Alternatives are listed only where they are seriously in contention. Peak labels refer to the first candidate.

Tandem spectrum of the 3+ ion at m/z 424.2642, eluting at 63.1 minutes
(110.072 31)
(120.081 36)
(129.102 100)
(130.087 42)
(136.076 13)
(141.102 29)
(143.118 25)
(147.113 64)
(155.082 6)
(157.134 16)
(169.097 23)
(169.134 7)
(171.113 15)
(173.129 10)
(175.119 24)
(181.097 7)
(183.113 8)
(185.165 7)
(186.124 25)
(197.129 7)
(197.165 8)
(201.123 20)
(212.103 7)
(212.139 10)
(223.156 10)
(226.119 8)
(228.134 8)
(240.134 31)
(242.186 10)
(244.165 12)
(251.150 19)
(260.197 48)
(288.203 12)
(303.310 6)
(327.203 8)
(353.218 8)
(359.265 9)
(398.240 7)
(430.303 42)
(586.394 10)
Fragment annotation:
147.11: y1+
260.20: y2+
359.27: y3+
430.30: y4+
586.39: y6+
171.11: b1+
129.10: y1-H2O+
130.09: y1-NH3+
242.19: y2-H2O+
353.22: b3-NH3+
143.12: a1+
228.13: int(GVA)
327.20: int(GVAV)
Sequences that fit: {"(cam)-LAKLSDGVAVLK": "75%", "LAK(cam)LSDGVAVLK": "10%"}
From protein: 60 kDa heat shock protein, mitochondrial (Hspd1, P63038); Organism: Mus musculus

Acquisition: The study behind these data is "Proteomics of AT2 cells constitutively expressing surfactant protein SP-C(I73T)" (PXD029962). The sample was taken from Mus musculus. Proteomic comparison of isolated lung alveolar type 2 cells from postnatal day 21 mice. Mice carry the surfactant protein C I73T knock-in mutation, with or without AT2-specific Emc3 deletion, and are compared with controls. The aim is to see how Emc3 loss changes the proteome altered by the mutation. Recorded for this sample: strain: C57BL/6J; material: isolated lung alveolar type 2 cells; genotype: wild type (WT/CreERT). Peptides were generated by digestion with trypsin. Data were collected with HCD fragmentation on Q Exactive HF.